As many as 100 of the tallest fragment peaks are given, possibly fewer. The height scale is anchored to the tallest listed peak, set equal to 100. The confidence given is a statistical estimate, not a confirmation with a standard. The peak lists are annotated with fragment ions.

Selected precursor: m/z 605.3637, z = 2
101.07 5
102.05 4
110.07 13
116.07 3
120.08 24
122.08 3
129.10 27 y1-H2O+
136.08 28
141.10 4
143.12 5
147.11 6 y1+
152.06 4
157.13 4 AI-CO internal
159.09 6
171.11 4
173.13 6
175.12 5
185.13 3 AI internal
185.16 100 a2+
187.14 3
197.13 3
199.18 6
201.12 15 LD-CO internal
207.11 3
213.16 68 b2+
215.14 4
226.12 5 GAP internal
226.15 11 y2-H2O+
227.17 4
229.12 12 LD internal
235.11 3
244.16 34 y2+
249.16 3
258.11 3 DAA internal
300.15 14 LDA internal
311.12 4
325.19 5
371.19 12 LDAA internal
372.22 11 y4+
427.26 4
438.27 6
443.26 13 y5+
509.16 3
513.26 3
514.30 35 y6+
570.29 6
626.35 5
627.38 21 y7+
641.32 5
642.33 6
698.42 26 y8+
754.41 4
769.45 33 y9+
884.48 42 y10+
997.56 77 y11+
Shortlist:
1. LVLDAAIAAGAPK (confidence 99%)
Modified residues: none; Theoretical neutral mass: 1208.7129 Da; Backbone bonds with an ion: 10 of 12; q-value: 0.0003; From protein: Aldehyde-alcohol dehydrogenase (VC_2033, Q9KQG5); Observed mass: 1208.713 Da

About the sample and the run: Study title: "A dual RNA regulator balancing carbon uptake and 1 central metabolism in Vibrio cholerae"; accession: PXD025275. Source species: Vibrio cholerae O1 biovar El Tor str. N16961. Conditions of this sample: material: cell lysate immunoprecipitate; genotype: wild type with empty vector control; treatment: anti-FLAG pull-down; medium: LB; time: mid-log phase. Digestion of the proteins employed trypsin. These are HCD spectra acquired on Q Exactive Plus.